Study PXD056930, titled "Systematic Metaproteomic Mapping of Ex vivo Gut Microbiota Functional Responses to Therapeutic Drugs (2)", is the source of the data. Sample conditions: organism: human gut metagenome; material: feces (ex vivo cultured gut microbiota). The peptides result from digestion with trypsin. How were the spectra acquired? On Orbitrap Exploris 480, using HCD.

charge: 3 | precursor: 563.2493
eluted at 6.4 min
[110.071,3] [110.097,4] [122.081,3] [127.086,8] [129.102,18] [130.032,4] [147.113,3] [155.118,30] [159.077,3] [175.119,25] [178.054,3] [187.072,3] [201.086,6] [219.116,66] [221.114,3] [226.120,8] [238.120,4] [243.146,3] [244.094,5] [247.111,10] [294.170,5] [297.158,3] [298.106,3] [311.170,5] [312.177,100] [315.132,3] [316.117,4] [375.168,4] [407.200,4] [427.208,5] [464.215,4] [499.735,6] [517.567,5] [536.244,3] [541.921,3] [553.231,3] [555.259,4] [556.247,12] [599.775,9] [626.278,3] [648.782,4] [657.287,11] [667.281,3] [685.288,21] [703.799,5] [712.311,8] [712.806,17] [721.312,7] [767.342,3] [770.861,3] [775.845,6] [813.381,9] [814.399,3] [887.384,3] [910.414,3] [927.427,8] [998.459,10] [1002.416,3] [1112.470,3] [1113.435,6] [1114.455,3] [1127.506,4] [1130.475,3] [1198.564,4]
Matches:
- M(+15.99)VQDAEANKEEDHR | 99%
PTMs: oxidation on M1
Chemical formula: C66H106N22O28S
Theoretical neutral mass: 1686.7268 Da
Matched intensity: 70%
Cleavages seen: 13 of 13
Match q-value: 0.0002
Measured neutral mass: 1686.726 Da
Labelled peaks: 110.071 immonium H; 159.077 internal-DA-CO; 175.119 y1; 187.072 internal-DA; 201.086 internal-AE; 219.116 a2; 243.146 internal-NK; 244.094 internal-QD; 247.111 b2; 311.170 b3-CH4SO; 312.177 y2; 315.132 internal-QDA; 375.168 b3; 407.200 y6²⁺; 427.208 y3; 464.215 y7²⁺; 499.735 y8²⁺; 556.247 y4; 599.775 y10²⁺; 626.278 b6-CH4SO; 648.782 y11-NH3²⁺; 657.287 y11²⁺; 667.281 y5-H2O; 685.288 y5; 712.311 y12-H2O²⁺; 712.806 y12-NH3²⁺; 721.312 y12²⁺; 770.861 y13²⁺; 813.381 y6; 927.427 y7; 998.459 y8; 1127.506 y9